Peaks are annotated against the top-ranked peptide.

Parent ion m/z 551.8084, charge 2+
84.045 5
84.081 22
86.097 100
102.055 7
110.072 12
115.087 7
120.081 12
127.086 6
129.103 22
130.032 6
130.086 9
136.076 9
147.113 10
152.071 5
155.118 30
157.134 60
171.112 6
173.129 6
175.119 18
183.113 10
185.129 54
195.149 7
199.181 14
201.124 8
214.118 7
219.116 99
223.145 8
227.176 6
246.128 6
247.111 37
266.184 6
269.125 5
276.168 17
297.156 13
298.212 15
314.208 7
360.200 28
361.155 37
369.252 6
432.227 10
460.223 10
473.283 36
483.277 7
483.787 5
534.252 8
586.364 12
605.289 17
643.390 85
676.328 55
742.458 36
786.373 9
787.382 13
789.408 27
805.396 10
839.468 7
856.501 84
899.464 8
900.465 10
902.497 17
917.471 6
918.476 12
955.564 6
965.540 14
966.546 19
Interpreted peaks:
ion	m/z
y1+	175.119
y4+	360.200
y5+	473.283
y6+	586.364
y7+	643.390
y8+	742.458
y9+	856.501
y10+	955.564
b2+	247.111
b3+	361.155
b4+	460.223
y9-NH3+	839.468
b2-CH4SO+	183.113
b3-CH4SO+	297.156
a2+	219.116
a4+	432.227
internal GI	171.112
internal II-CO	199.181
internal VN	214.118
internal II	227.176
L/I immonium	86.097
ID: M[Oxidation]VNVGIIGAGR
Certainty: almost certain
Runners-up: n/a
Calculated monoisotopic mass: 1101.5965 Da
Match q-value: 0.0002
From protein: Oxidoreductase, NAD-binding domain protein (ANACAC_02141, B0MFP2)
Precursor neutral mass: 1101.602 Da
Residues the ladder does not order: G8-G10

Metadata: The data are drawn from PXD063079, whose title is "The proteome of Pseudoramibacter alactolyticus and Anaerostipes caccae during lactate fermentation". The study's record names Anaerostipes caccae and Pseudoramibacter alactolyticus. The proteins had been digested by trypsin. The fragmentation method was HCD, and the measurements were made on Q Exactive.